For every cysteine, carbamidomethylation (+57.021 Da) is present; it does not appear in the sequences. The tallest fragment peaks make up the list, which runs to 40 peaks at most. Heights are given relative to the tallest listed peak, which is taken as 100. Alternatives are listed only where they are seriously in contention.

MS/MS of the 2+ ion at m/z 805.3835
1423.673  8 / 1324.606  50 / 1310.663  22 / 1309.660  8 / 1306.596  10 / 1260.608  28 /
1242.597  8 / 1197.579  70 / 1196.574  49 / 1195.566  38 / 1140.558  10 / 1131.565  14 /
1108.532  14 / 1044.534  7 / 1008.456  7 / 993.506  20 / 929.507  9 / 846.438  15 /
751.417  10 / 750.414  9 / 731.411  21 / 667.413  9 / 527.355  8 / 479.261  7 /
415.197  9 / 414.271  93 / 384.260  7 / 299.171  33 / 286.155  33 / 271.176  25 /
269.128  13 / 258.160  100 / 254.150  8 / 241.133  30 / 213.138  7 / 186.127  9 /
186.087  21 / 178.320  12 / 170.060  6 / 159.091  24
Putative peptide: WVESDFDGM(+15.99)IPGLK, near certain
Modified residues: oxidation on M9
Chemical formula: C73H108N16O23S
Precursor error: +1.9 ppm
Explained intensity: 71%
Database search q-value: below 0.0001
Neutral mass: 1608.752 Da
Order not shown by the fragments: G8-M9, P11-K14
Identified fragments: immonium W at 159.091; a2+ at 258.160; b2+ at 286.155; y4+ at 414.271; b3+ at 415.197; y5+ at 527.355; y7-CH4SO+ at 667.413; y7+ at 731.411; y8+ at 846.438; y9-CH4SO+ at 929.507; y9+ at 993.506; y10-CH4SO+ at 1044.534; y10+ at 1108.532; y11-CH4SO+ at 1131.565; y11+ at 1195.566; y11+ iso1 at 1196.574; y11+ iso2 at 1197.579; y12-CH4SO+ at 1260.608; y12-H2O+ at 1306.596; y12+ at 1324.606; y13+ at 1423.673
Probable co-eluting peptide: GGALIGCDLGTLNFAK, 2+, precursor 803.92. Ions: b3+ at 186.087; b4+ at 299.171; y4+ at 479.261; y7+ at 750.414

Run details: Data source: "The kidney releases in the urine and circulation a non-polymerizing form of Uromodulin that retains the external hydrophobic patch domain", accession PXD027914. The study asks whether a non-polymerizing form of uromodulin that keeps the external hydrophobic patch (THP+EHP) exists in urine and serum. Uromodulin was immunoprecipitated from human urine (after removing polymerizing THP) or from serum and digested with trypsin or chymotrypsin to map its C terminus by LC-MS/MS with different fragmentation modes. Digested with trypsin. Precursors were fragmented using HCD.